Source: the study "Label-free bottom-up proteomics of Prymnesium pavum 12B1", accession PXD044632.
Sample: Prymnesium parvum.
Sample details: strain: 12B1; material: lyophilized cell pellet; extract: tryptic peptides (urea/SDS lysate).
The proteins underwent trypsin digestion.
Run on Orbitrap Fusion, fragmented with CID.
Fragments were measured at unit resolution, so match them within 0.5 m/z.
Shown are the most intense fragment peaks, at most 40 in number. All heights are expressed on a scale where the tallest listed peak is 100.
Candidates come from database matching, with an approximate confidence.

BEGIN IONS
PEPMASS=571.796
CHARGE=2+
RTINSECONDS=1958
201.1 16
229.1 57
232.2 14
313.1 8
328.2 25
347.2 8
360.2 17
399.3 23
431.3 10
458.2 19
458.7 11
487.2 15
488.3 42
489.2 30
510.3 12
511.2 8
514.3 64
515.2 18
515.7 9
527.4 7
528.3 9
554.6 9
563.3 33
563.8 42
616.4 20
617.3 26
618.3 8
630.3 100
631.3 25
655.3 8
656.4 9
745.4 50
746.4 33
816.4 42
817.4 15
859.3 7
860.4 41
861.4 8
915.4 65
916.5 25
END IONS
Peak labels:
232.2	y2
360.2	y3
431.3	y4
488.3	y5
510.3	b5-NH3
527.4	b5
616.4	y6
655.3	b6
745.4	y7
859.3	y8
Best match: IGINEQGAQGR, firm
Mods: none
Molecular formula: C46H79N17O17
Calculated monoisotopic mass: 1141.5840 Da
Cleavages seen: 7 of 10
Source protein: Uncharacterized protein (AB1Y20_003340, A0AB34JDD2)
Neutral mass: 1141.577 Da